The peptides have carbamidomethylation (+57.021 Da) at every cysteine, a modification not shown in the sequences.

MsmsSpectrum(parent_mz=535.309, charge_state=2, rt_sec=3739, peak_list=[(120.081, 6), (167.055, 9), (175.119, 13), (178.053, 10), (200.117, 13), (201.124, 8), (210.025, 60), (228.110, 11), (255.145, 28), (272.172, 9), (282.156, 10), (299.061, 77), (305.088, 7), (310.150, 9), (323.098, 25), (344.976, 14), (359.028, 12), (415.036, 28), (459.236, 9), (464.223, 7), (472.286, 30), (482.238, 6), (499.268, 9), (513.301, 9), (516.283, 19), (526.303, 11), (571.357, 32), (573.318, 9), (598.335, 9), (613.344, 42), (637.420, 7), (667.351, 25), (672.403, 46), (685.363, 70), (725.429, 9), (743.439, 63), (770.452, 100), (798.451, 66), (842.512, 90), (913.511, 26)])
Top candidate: AP[+15.9949]SRIGSLPR
Probability: 35%
Alternative assignments: GLDRKDIPR (confidence 20%); none of these (confidence 45%)
More than one sequence is compatible with the scan.
Measured neutral mass: 1068.603 Da
Ions assigned (first sequence):
- 175.119: y1
- 255.145: y2-NH3
- 272.172: y2
- 472.286: y4
- 526.303: parent-H2O^2
- 598.335: b6
- 667.351: b7-H2O
- 685.363: b7
- 770.452: a8
- 798.451: b8

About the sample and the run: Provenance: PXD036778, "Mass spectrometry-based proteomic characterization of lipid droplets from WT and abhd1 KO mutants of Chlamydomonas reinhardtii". This one is from Chlamydomonas reinhardtii. The sample: material: isolated lipid droplets; treatment: nitrogen starvation; genotype: abhd1-1 knockout. The proteins were cleaved with trypsin. These spectra were measured on Q Exactive HF.